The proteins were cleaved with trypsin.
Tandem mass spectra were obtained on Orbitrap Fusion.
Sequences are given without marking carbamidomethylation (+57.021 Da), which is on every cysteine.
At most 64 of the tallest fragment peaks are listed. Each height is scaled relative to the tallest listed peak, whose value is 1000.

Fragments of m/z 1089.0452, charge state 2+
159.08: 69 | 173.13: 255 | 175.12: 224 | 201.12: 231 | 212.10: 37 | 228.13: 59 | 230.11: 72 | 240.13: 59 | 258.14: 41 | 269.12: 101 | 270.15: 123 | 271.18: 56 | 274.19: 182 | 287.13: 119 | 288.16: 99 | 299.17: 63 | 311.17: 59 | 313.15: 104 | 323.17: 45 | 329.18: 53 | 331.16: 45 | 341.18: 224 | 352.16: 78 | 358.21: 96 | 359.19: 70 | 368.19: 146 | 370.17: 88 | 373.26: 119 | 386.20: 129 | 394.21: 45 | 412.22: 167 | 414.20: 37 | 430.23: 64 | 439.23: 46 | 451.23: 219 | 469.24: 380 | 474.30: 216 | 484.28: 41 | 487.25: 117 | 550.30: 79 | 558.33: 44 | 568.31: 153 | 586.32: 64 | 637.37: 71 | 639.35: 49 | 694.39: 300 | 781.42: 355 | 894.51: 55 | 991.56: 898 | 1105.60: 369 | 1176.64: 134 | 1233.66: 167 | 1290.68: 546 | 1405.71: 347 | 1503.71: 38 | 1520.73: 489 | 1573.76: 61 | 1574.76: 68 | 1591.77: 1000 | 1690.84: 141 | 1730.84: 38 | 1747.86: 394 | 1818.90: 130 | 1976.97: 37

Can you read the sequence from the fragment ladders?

The uncharged mass of the precursor at m/z 1089.0452 (2+) is 2176.076 Da.

y ladder, read from the C-terminal end, beginning with water plus a proton (19.018):
y1 175.12: +156.10 = R
y2 274.19: +99.07 = V
y3 373.26: +99.07 = V
y4 474.30: +101.04 = T
y5 637.37: +163.07 = Y
y6 694.39: +57.02 = G
y7 781.42: +87.03 = S
y8 894.51: +113.09 = L/I
y9 991.56: +97.05 = P
y10 1105.60: +114.04 = N
y11 1176.64: +71.04 = A
y12 1233.66: +57.02 = G
y13 1290.68: +57.02 = G
y14 1405.71: +115.03 = D
y15 1520.73: +115.02 = D
y16 1591.77: +71.04 = A
y17 1690.84: +99.07 = V
y18 1747.86: +57.02 = G
y19 1818.90: +71.04 = A
y21 1976.97: +158.07 = possibly A + S, or G + T (order not shown)
The whole peptide (MH+) lies 200.11 above the last y ion, matching possibly L/I + S, or T + V (order not shown)

b ions read from the N-terminal end; the starting point is a proton (1.007):
b2 201.12: +200.11 = possibly L/I + S, or T + V (order not shown)
b3 288.16: +87.04 = S
b4 359.19: +71.03 = A
b5 430.23: +71.04 = A
b6 487.25: +57.02 = G
b7 586.32: +99.07 = V

From these steps alone: {200.11}SAAGVADDGGANPLSGYTVVR. I and L are not distinguished.

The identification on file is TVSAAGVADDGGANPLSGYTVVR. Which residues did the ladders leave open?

TV accounts for the 200.11 gap (calc. 200.116).
Peptide mass: 2176.076 Da (calculated).

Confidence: very high
Peak identities: {"175.12": "y1", "274.19": "y2", "373.26": "y3", "474.30": "y4", "637.37": "y5", "694.39": "y6", "781.42": "y7", "894.51": "y8", "991.56": "y9", "1105.60": "y10", "1176.64": "y11", "1233.66": "y12", "1290.68": "y13", "1405.71": "y14", "1520.73": "y15", "1591.77": "y16", "1690.84": "y17", "1747.86": "y18", "1818.90": "y19", "1976.97": "y21", "201.12": "b2", "288.16": "b3", "359.19": "b4", "430.23": "b5", "487.25": "b6", "586.32": "b7", "1503.71": "y15-NH3", "1573.76": "y16-H2O", "1730.84": "y18-NH3", "270.15": "b3-H2O", "341.18": "b4-H2O", "412.22": "b5-H2O", "469.24": "b6-H2O", "568.31": "b7-H2O", "639.35": "b8-H2O", "173.13": "a2", "159.08": "internal-SA", "212.10": "internal-NP", "228.13": "internal-AGV", "230.11": "internal-SAA", "240.13": "internal-VSA-H2O", "258.14": "internal-VSA", "287.13": "internal-SAAG", "299.17": "internal-AAGV", "329.18": "internal-VSAA", "1574.76": "y16-H2O iso1"}